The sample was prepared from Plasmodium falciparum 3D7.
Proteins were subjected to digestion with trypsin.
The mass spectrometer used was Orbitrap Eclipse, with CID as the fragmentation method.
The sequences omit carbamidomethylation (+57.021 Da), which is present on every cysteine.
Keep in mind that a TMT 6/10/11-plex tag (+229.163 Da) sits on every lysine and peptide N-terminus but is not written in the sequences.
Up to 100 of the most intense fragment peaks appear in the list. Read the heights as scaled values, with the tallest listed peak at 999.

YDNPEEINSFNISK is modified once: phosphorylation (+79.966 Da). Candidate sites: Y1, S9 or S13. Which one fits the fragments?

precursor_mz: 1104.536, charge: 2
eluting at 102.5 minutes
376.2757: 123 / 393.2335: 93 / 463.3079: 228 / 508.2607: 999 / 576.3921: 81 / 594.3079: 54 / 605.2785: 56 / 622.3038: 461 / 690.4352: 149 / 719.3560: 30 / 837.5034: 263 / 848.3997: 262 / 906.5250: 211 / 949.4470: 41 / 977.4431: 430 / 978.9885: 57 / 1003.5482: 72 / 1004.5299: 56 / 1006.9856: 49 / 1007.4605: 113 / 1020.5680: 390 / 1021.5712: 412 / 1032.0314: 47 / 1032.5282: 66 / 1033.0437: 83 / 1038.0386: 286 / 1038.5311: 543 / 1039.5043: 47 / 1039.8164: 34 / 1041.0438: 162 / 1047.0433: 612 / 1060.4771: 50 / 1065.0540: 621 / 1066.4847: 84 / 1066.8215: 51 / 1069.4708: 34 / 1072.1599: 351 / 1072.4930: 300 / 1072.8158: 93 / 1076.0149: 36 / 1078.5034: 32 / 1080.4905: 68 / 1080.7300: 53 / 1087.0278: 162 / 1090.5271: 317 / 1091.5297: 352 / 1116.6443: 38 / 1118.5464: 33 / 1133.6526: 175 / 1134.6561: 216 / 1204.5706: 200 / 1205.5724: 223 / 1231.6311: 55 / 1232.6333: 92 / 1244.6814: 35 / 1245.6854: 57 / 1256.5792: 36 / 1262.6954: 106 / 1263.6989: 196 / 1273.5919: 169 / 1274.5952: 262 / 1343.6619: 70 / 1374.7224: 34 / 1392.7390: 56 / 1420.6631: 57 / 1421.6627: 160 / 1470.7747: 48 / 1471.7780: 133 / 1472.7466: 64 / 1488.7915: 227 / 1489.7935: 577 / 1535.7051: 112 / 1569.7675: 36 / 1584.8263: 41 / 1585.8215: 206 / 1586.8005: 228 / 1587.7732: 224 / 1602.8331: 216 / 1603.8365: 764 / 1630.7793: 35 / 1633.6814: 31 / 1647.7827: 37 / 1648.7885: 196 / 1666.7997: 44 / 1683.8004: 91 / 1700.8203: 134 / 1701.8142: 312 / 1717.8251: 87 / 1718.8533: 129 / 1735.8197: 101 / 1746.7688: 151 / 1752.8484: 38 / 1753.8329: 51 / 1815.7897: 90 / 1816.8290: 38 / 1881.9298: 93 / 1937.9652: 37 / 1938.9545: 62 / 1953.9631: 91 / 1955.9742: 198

Site assignment: S9 (YDNPEEINS[Phospho]FNISK). For y2 at 463.3079, y4 at 690.4352 and y5 at 837.5034, S9 gives a match and placement on S13 gives none. When tested against b2 at 508.2607, b3 at 622.3038 and b6 at 977.4431, the placement at S9 holds and the placement at Y1 does not.

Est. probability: 0.99
Peak identities:
508.2607	b2
622.3038	b3
977.4431	b6
1021.5712	y7-H3PO4 M+1
1020.5680	y7-H3PO4
1091.5297	b7 M+1
1090.5271	b7
837.5034	y5
848.3997	b5
1274.5952	b9-H3PO4 M+1
463.3079	y2
1488.7915	y11-H3PO4
1205.5724	b8 M+1
1134.6561	y8-H3PO4 M+1
1602.8331	y12-H3PO4
906.5250	y6-H3PO4
1204.5706	b8
1133.6526	y8-H3PO4
1273.5919	b9-H3PO4
690.4352	y4
1700.8203	y12
376.2757	y1
1262.6954	y9-H3PO4
393.2335	b1
576.3921	y3
1420.6631	b10-H3PO4
605.2785	b3-NH3
1231.6311	y8
594.3079	a3
949.4470	a6
1647.7827	b12-H3PO4
1118.5464	y7
719.3560	b4